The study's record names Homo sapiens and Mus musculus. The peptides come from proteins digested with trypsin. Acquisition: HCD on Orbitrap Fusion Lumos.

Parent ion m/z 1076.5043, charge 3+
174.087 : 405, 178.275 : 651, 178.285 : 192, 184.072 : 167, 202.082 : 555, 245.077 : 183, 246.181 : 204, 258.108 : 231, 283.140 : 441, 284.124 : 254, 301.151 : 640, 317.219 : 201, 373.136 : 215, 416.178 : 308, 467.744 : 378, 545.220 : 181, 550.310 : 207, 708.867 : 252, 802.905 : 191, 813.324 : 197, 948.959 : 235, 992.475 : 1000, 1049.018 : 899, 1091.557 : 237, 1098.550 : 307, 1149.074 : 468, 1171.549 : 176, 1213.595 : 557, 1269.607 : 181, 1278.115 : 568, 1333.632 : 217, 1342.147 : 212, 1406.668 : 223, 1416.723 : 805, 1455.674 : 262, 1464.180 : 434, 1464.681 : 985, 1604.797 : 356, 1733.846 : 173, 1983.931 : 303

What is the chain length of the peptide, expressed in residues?
Residue count: 29.

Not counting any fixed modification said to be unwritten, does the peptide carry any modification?
No, none to report.

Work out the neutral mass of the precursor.
3226.491 Da [(m/z − 1.00728) × 3].

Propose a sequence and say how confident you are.
NSVDEQEETVISYESTPEVSRGNQTMAVK
Assignment confidence: 0.99
Lower-ranked matches: none close

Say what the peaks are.
y18^2: 992.475
y26^2 M+1: 1464.681
y19^2: 1049.018
y13: 1416.723
b3: 301.151
y23^2: 1278.115
y22^2: 1213.595
b2: 202.082
y21^2: 1149.074
b3-18: 283.140
y26^2: 1464.180
a2: 174.087
y15: 1604.797
b4: 416.178
y20^2: 1098.550
y18: 1983.931
y26-17^2: 1455.674
b3-17: 284.124
y13^2: 708.867
y10: 1091.557
y17^2: 948.959
int EQ: 258.108
y25^2: 1406.668
y24-17^2: 1333.632
int DEQ: 373.136
y24^2: 1342.147
y2: 246.181
y3: 317.219
y15^2: 802.905
int DE: 245.077
y23-17^2: 1269.607
b5: 545.220
y16: 1733.846
b2-18: 184.072

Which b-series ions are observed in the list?
b2, b3, b4 and b5.